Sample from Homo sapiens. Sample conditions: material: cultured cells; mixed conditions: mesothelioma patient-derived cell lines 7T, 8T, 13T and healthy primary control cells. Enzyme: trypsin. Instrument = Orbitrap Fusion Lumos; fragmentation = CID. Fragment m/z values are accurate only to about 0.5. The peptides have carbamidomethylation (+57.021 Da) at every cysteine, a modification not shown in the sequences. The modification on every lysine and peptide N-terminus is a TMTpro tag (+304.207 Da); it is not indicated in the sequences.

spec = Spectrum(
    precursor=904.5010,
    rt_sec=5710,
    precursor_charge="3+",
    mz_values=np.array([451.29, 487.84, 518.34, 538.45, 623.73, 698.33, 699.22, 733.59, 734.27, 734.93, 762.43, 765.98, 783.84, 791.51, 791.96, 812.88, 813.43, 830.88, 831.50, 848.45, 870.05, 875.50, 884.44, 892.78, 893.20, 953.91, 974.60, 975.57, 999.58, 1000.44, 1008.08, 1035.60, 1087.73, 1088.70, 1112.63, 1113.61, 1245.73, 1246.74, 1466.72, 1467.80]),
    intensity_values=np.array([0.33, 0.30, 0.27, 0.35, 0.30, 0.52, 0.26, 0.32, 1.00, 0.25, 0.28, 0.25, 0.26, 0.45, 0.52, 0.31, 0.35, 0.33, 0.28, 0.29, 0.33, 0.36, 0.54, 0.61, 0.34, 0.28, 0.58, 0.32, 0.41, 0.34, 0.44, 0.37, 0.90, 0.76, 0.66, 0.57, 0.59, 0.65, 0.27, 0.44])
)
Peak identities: 451.29 [y1 +K], 538.45 [y2 +S], 698.33 [y3 +C], 884.44 [y4 +W], 999.58 [y5 +D], 1112.63 [y6 +L], 1466.72 [y10], 734.27 [y10²⁺], 812.88 [y12²⁺ +GT], 762.43 [b4], 875.50 [b5 +I], 974.60 [b6 +V], 487.84 [b6²⁺], 1245.73 [b9 +IGT], 623.73 [b9²⁺], 791.51 [b13-H2O²⁺], 848.45 [b14-H2O²⁺ or b14-NH3²⁺], 1087.73 [b17²⁺ or b7], 699.22 [y3 iso1], 1113.61 [y6 iso1]
First choice: ISEQIVIGTPGTVLDWCSK (prob. 99%)
PTMs: only the fixed ones
Formula: C109[13C]14H201N25[15N]4O36S
Calculated monoisotopic mass: 2710.4861 Da
Explained intensity: 55%
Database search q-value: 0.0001
Measured neutral mass: 2710.481 Da